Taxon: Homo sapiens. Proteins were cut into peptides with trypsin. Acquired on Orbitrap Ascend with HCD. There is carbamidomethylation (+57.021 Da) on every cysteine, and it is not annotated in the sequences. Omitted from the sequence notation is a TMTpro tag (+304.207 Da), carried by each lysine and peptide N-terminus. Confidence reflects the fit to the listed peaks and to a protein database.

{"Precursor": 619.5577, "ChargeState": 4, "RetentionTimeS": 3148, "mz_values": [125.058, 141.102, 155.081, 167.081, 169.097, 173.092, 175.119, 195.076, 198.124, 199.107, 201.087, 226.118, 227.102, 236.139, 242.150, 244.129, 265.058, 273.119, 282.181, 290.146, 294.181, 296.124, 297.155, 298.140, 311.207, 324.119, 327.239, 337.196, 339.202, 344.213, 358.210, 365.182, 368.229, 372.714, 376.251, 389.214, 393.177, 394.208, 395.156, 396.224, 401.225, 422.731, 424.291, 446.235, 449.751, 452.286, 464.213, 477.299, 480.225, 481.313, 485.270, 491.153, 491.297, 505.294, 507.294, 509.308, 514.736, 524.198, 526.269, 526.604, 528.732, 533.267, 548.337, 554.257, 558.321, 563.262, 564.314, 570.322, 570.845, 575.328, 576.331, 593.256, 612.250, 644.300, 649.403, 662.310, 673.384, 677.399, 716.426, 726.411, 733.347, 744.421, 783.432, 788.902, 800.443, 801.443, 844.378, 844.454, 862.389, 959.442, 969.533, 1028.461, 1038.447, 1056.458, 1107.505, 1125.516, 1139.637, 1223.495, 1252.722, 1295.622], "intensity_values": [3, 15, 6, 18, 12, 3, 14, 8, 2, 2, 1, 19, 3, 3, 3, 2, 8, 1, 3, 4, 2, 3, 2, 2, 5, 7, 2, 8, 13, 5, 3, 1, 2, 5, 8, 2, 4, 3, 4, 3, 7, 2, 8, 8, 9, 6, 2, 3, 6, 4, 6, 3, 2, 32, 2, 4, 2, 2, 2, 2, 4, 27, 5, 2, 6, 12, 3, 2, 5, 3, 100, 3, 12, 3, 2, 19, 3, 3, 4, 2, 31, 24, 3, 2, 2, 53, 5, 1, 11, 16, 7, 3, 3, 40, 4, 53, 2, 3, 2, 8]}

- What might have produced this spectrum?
  AEAPAGPALGLPS(ph)PEAESGVDR, probability 99%

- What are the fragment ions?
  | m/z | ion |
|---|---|
| 175.12 | y(1) |
| 290.15 | y(2) |
| 389.21 | y(3) |
| 446.24 | y(4) |
| 533.27 | y(5) |
| 662.31 | y(6) |
| 733.35 | y(7) |
| 862.39 | y(8) |
| 959.44 | y(9) |
| 480.23 | y(9)^2 |
| 1223.50 | y(11) |
| 612.25 | y(11)^2 |
| 376.25 | b(1) |
| 505.29 | b(2) |
| 576.33 | b(3) |
| 673.38 | b(4) |
| 744.42 | b(5) |
| 801.44 | b(6) |
| 969.53 | b(8) |
| 1139.64 | b(10) |
| 1252.72 | b(11) |
| 273.12 | y(2)-NH3 |
| 644.30 | y(6)-H2O |
| 844.38 | y(8)-H2O |
| 1028.46 | y(10)-H3PO4 |
| 514.74 | y(10)-H3PO4^2 |
| 1125.52 | y(11)-H3PO4 |
| 563.26 | y(11)-H3PO4^2 |
| 1295.62 | y(13)-H3PO4 |
| 788.90 | y(16)-H3PO4^2 |
| 558.32 | b(3)-H2O |
| 726.41 | b(5)-H2O |
| 783.43 | b(6)-H2O |
| 477.30 | a(2) |
| 548.34 | a(3) |
| 716.43 | a(5) |
| 141.10 | AP-CO internal |
| 155.08 | GP internal |
| 169.10 | AP internal |
| 173.09 | EA-CO internal |
| 199.11 | PE-CO internal |
| 201.09 | EA internal |
| 226.12 | PAG internal |
| 227.10 | PE internal |
| 242.15 | ALG internal |
| 244.13 | SGV internal |
| 265.06 | PS(ph) internal |
| 282.18 | PAL internal |
| 297.16 | APAG internal |
| 298.14 | EAP internal |
| 339.20 | GPAL internal |
| 394.21 | PAGPA internal |
| 452.29 | PALGL internal |
| 491.15 | PS(ph)PE internal |
| 507.29 | PAGPAL internal |

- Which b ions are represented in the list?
  b1, b2, b3, b4, b5, b6, b8, b10 and b11.